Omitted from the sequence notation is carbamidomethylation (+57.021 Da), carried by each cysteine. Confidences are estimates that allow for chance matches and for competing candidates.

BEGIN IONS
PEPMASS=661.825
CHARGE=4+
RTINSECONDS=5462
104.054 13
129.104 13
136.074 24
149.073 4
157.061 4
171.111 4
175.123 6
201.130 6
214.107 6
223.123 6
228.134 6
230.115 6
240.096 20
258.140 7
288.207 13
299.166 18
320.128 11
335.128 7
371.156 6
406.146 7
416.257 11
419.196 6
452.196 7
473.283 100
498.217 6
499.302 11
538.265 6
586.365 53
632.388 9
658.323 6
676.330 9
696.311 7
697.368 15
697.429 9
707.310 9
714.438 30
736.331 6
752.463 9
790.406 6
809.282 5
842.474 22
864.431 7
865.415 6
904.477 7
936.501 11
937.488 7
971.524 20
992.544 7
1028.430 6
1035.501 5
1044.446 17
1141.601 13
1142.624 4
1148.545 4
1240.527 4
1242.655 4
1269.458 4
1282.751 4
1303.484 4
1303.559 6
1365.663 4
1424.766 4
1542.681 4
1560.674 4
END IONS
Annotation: y2 +LR at 288.207, y3 +Q at 416.257, y4 +G at 473.283, y5 +L at 586.365, y6 +Q at 714.438, y7 +Q at 842.474, y8 +E at 971.524, b6 at 696.311, b9 +GYQ at 1044.446, b11 +MQ at 1303.559, b14 +VTG at 1560.674, y16-H2O 2+ at 937.488, b3-H2O at 320.128, b14-H2O at 1542.681, int GL at 171.111, int LN at 228.134, int SSML at 419.196, imm. M at 104.054, imm. Y at 136.074
Shortlist:
1. YSSMLNGYQMQVTGLEQQLGQLR, 99%
PTMs: none | Molecular formula: C113H182N32O37S2 | Calculated mass: 2643.2785 Da | Share of listed intensity explained: 52% | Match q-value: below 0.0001 | Stretches of unproven order: Y1-N6, G7-Q9, M10-Q11, V12-G14, L22-R23

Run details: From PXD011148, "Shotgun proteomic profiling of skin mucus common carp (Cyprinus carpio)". Taxon: Cyprinus carpio. Sample details: material: skin mucus; treatment: Ichthyophthirius multifiliis exposure by cohabitation; time: 9 days post-exposure; group: exposed 9 days. The protein sample was treated with trypsin for digestion. The peptides were measured on TripleTOF 5600.